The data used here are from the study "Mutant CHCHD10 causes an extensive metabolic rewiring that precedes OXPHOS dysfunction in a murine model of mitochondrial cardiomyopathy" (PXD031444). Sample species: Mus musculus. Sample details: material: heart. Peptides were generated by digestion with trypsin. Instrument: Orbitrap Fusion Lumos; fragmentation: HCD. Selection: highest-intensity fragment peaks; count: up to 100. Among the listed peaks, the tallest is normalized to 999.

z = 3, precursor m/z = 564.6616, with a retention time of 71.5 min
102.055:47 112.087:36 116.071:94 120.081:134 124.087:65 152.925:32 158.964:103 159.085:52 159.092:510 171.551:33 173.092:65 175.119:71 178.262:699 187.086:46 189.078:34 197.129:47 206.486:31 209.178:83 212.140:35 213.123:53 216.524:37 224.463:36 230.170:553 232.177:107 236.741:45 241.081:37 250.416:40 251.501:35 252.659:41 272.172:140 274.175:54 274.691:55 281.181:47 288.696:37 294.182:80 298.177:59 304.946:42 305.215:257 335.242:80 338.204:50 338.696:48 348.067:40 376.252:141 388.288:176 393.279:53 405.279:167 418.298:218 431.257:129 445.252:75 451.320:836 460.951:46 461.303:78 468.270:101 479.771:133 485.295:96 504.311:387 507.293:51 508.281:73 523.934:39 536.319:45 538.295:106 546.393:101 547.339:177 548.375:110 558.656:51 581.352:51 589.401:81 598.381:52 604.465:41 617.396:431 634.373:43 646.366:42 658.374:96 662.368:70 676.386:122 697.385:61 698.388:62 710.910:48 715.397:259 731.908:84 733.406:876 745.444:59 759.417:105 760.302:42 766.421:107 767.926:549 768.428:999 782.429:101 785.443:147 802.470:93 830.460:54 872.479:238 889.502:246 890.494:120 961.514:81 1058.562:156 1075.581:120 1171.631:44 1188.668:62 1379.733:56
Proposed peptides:
1) [TMTpro]-AQLWSGFLGRPR	99%
Modifications: a TMTpro tag on the N-terminus
Formula: C72[13C]7H123N21[15N]2O18
Calculated monoisotopic mass: 1690.9592 Da
Bonds covered: 10 of 11
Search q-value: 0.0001
Species: Mus musculus
Precursor neutral mass: 1690.963 Da
Residues the ladder does not order: G9-R10
Fragment matches: Imm-R-NH3 (112.087); Imm-F (120.081); Imm-W (159.092); y1 (175.119); y2 (272.172); intact tag (305.215); b1 (376.252); y8++ (445.252); y4-NH3 (468.270); y4 (485.295); b2 (504.311); y9++ (538.295); p-H2O+++ (558.656); y5-NH3 (581.352); a3 (589.401); y5 (598.381); b3 (617.396); b10++ (710.910); y6 (745.444); y7-NH3 (785.443); y7 (802.470); y8 (889.502); y9-NH3 (1058.562); y9 (1075.581); y10-NH3 (1171.631); y10 (1188.668)